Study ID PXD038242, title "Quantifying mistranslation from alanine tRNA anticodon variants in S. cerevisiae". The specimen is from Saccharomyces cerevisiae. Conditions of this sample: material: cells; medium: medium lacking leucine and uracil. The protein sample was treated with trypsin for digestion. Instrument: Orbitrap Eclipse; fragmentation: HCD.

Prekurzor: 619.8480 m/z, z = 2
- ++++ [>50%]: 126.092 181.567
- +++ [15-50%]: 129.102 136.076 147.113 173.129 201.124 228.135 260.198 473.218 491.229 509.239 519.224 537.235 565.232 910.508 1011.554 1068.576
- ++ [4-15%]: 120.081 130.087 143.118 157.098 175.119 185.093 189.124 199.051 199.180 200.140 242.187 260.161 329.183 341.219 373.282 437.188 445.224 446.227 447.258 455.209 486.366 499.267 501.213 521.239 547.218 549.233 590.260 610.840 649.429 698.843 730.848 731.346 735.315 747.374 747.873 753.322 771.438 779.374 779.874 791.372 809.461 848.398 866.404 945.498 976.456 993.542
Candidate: K(ac)GTTC(cam)YLILK
Assignment confidence: highly likely
Mods: acetylation on K1 and carbamidomethylation on C5
Molecular formula: C56H95N13O16S
Error: +6.0 ppm
Explained intensity: 47%
Taxon: Saccharomyces cerevisiae
Neutral mass: 1237.681 Da
What each peak is: imm. K(ac)-NH3 = 126.092, y1-H2O = 129.102, y1-NH3 = 130.087, imm. Y = 136.076, a1 = 143.118, y1 = 147.113, a2 = 200.140, b2 = 228.135, y2-H2O = 242.187, y2 = 260.198, b3 = 329.183, y3 = 373.282, int(C(cam)YL) = 437.188, y4 = 486.366, b5 = 590.260, parent-H2O++ = 610.840, y5 = 649.429, b6-H2O = 735.315, b6 = 753.322, y6 = 809.461, b7-H2O = 848.398, b7 = 866.404, y7 = 910.508, y8-H2O = 993.542, y8 = 1011.554, y9 = 1068.576